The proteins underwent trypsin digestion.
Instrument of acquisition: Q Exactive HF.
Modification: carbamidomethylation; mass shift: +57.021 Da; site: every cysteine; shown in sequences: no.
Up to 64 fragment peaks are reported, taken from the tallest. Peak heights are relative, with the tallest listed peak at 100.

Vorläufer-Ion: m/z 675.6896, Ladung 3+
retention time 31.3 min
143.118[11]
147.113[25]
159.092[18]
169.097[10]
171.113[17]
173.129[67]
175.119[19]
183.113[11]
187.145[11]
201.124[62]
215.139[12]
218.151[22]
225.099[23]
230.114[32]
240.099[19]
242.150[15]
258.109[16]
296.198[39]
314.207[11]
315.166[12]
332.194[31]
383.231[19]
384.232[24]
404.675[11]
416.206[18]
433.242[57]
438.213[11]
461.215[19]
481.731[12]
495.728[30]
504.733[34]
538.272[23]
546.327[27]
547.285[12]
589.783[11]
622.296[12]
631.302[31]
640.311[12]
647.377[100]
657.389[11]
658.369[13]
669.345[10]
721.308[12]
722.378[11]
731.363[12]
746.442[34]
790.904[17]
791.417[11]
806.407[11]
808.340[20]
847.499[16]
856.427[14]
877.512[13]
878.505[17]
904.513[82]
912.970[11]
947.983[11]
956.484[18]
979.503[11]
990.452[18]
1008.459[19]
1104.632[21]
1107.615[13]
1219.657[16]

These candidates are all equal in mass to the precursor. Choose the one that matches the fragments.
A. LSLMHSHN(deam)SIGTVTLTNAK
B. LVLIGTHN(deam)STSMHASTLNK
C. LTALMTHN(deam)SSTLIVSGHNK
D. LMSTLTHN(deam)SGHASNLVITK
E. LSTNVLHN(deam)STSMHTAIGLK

Choice A (LSLMHSHN(deam)SIGTVTLTNAK). Compare the matched b and y ions: 24 for A, 2 for B, 3 for C, 2 for D and 5 for E.

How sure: secure
What each peak is:
* 143.118 = IG-CO internal
* 147.113 = y1
* 171.113 = IG internal
* 173.129 = a2
* 183.113 = b2-H2O
* 187.145 = TL-CO internal
* 201.124 = b2
* 215.139 = TL internal
* 218.151 = y2
* 225.099 = HS internal
* 296.198 = b3-H2O
* 314.207 = b3
* 315.166 = y3-NH3
* 332.194 = y3
* 433.242 = y4
* 461.215 = b8++
* 495.728 = b9-H2O++
* 504.733 = b9++
* 546.327 = y5
* 589.783 = b11++
* 631.302 = b12-H2O++
* 640.311 = b12++
* 647.377 = y6
* 669.345 = b6
* 722.378 = y14++
* 731.363 = b14-H2O++
* 746.442 = y7
* 790.904 = y15++
* 806.407 = b7
* 856.427 = y16++
* 904.513 = y9
* 912.970 = y17++
* 956.484 = y18++
* 990.452 = b9-H2O
* 1008.459 = b9
* 1104.632 = y11
* 1219.657 = y12